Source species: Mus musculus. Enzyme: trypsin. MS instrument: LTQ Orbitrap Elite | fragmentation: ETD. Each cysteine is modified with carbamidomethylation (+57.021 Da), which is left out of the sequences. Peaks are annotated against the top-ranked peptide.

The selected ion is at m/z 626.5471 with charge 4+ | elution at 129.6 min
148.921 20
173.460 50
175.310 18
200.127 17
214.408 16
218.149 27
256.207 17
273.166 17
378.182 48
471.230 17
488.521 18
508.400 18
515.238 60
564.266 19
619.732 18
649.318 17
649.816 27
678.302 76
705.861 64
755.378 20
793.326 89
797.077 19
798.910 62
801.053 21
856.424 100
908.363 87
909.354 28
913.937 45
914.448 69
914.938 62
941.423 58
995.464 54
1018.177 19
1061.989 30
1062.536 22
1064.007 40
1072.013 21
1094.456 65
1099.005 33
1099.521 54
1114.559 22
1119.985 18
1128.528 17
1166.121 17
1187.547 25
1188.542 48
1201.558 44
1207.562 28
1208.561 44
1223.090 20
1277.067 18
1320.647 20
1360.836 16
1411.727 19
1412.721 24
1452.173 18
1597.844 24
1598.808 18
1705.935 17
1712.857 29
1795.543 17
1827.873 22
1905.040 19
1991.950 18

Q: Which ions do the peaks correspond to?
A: z9++ at 564.27; z11++ at 649.32; z12++ at 705.86; z14++ at 798.91; z15++ at 856.42; z16++ at 913.94; z17++ at 995.46; z18++ at 1064.01; c2 at 218.15; c3 at 378.18; c4 at 515.24; c5 at 678.30; c6 at 793.33; c7 at 908.36; c9 at 1094.46; c20++ at 1187.55; z9+H at 1128.53; z12+H at 1411.73; z15+H at 1712.86; z16+H at 1827.87; z12+H iso1 at 1412.72

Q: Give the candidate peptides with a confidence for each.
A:
- SLCHYDDSVLLGSWLQETDHK (99%)

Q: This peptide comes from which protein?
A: HEAT repeat-containing protein 5B (Heatr5b, Q8C547), residues 716 to 736.

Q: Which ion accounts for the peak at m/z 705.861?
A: That's z12++ at m/z 705.861, in other words the last 12 residues (LLGSWLQETDHK), charge 2+.

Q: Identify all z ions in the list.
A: z9, z11, z12, z14, z15, z16, z17 and z18.